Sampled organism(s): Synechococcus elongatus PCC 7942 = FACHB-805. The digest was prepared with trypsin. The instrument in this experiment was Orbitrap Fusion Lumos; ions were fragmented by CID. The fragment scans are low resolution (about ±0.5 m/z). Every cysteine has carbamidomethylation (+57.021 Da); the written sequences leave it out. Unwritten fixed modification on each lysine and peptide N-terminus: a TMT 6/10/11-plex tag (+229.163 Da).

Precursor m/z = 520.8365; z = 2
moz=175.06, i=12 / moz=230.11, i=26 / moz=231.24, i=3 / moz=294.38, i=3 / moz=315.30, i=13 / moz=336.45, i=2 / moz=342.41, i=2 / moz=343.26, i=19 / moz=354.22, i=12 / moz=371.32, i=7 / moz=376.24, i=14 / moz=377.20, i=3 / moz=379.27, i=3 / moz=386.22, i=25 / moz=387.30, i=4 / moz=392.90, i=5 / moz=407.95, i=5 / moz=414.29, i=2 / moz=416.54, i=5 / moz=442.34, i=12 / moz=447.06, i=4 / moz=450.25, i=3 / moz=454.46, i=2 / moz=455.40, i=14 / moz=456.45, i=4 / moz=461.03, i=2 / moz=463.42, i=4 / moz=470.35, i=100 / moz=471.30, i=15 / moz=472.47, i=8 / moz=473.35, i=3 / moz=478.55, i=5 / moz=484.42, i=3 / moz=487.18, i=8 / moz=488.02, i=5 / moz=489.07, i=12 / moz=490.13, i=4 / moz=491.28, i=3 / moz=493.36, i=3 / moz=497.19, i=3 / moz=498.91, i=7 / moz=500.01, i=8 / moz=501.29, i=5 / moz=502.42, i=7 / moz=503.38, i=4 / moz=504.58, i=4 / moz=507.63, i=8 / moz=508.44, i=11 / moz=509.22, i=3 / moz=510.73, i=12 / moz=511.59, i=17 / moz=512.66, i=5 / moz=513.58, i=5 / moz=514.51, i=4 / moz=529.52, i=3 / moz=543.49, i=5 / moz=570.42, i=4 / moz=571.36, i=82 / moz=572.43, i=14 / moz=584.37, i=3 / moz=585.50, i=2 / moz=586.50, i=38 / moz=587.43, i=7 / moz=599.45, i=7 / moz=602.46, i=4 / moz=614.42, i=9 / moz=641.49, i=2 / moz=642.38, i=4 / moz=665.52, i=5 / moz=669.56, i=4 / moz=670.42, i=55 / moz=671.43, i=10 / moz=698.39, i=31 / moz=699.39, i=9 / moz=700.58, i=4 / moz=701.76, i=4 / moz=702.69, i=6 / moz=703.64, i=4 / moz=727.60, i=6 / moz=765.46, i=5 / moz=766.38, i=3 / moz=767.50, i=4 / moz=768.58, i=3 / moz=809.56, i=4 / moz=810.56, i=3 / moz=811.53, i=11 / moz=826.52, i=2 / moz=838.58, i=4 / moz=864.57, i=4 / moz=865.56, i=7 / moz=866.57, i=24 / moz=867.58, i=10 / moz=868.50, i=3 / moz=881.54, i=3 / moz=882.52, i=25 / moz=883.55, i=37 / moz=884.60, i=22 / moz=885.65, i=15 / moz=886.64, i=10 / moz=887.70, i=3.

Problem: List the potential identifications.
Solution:
1) IVEVPVR, probability 99%

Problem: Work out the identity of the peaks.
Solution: 175.06 y_1; 371.32 y_3; 470.35 y_4; 599.45 y_5; 698.39 y_6; 343.26 b_1; 442.34 b_2; 571.36 b_3; 670.42 b_4; 767.50 b_5; 866.57 b_6; 354.22 y_3-17; 315.30 a_1; 414.29 a_2; 471.30 y_4 iso1; 572.43 b_3 iso1; 671.43 b_4 iso1; 699.39 y_6 iso1; 867.58 b_6 iso1

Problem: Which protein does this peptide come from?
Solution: Probable glycosyltransferase (SEE0026, Q8KPR8), residues 435 to 441; number of other genes with the same peptide: 1.

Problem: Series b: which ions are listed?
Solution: b1, b2, b3, b4, b5 and b6.

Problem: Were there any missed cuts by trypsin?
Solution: The peptide contains none.